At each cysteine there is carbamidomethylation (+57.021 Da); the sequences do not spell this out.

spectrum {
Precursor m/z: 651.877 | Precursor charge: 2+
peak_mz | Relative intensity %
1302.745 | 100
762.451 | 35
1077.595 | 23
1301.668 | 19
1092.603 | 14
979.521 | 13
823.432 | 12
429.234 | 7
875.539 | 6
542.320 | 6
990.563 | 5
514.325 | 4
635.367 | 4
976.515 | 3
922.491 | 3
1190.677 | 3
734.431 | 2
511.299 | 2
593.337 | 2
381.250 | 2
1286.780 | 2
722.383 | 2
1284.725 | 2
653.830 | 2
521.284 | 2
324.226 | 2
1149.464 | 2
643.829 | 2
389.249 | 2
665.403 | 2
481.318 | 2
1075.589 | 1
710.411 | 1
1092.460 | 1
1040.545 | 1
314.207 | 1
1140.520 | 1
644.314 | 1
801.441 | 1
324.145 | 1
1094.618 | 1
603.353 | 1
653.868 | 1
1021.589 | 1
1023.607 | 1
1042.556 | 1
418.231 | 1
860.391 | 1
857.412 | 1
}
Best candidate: PILGVTEAFK(lac)R (probable, 90%)
Calculated mass: 1301.7343 Da
Intensity explained: 50%
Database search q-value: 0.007
Taxon: Mus musculus
Observed mass: 1301.739 Da
Stretches of unproven order: A8-R11
Fragment ions: precursor = 1302.745, y(9) = 1092.603, y(8) = 979.521, y(6) = 823.432, y(7) = 922.491, y(4) = 593.337, b(4) = 381.250, y(5) = 722.383, b(3) = 324.226, y(9)-NH3 = 1075.589, b(7) = 710.411, y(10)++ = 603.353

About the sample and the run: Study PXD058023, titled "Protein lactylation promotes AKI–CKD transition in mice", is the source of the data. Material from Mus musculus was analysed. Recorded for this sample: material: kidney. Protease used: trypsin. Acquired on timsTOF Pro. Fragment peaks have been charge-reduced to 1+ wherever their charge could be determined.